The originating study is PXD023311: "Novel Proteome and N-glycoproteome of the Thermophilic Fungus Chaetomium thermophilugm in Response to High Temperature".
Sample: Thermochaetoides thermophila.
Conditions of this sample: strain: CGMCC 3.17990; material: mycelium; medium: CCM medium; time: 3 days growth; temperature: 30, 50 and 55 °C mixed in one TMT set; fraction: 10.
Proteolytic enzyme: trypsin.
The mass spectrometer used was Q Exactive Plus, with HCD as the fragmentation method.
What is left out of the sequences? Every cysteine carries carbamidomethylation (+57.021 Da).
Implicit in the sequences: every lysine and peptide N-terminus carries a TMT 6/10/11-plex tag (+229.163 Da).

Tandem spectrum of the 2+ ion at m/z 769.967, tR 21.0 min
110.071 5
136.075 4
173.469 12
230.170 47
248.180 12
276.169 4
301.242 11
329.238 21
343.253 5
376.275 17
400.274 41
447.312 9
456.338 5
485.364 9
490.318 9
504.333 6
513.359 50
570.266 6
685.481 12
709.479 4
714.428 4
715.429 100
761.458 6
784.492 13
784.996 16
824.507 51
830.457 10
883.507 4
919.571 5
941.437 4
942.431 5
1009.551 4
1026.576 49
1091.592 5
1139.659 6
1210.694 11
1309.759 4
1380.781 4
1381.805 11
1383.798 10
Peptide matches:
#1 VALPVDPQNK, 99%
Source protein: Aminoglycoside phosphotransferase domain-containing protein (CTHT_0039690, G0S4C5); Location: 78-87; Species: Chaetomium thermophilum; Order not fixed by the main ion series: P4-V5, P7-Q8
Assignments:
110.071 5 ?
136.075 4 ?
173.469 12 ?
230.170 47 whole tag
248.180 12 ?
276.169 4 ?
301.242 11 a1
329.238 21 b1
343.253 5 ?
376.275 17 y1
400.274 41 b2
447.312 9 ?
456.338 5 ?
485.364 9 a3
490.318 9 y2
504.333 6 ?
513.359 50 b3
570.266 6 ?
685.481 12 ?
709.479 4 b5
714.428 4 ?
715.429 100 y4
761.458 6 parent-NH3 2+
784.492 13 ?
784.996 16 ?
824.507 51 b6
830.457 10 y5
883.507 4 ?
919.571 5 ?
941.437 4 ?
942.431 5 ?
1009.551 4 y7-NH3
1026.576 49 y7
1091.592 5 ?
1139.659 6 y8
1210.694 11 y9
1309.759 4 ?
1380.781 4 ?
1381.805 11 ?
1383.798 10 ?